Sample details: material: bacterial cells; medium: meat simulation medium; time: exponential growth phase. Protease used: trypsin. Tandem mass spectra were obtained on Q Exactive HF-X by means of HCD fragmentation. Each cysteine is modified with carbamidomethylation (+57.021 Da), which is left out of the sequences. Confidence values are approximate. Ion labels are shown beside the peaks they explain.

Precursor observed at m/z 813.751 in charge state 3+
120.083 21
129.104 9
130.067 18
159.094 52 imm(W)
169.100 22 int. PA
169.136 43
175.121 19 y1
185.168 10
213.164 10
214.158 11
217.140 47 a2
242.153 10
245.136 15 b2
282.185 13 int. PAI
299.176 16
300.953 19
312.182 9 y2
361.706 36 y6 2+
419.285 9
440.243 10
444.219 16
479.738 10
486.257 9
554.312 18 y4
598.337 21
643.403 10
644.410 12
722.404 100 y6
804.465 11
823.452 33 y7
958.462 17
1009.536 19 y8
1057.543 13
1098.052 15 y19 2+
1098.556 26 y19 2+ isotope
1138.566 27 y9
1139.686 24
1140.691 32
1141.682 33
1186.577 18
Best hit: LMPAITDLM(+15.99)EAVEWTPAELHR - 0.90
Calculated mass: 2438.1974 Da
Explained intensity: 52%
Cleavages seen: 8 of 20
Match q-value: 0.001
Source protein: tRNA (Adenosine(37)-N6)-threonylcarbamoyltransferase complex dimerization subunit type 1 TsaB (tsaB, A0AAW9K3N9)
Residues: 39-59
Taxon: Carnobacterium maltaromaticum
Precursor neutral mass: 2438.231 Da
Stretches of unproven order: L1-M2, P3-V12, P16-A17, E18-L19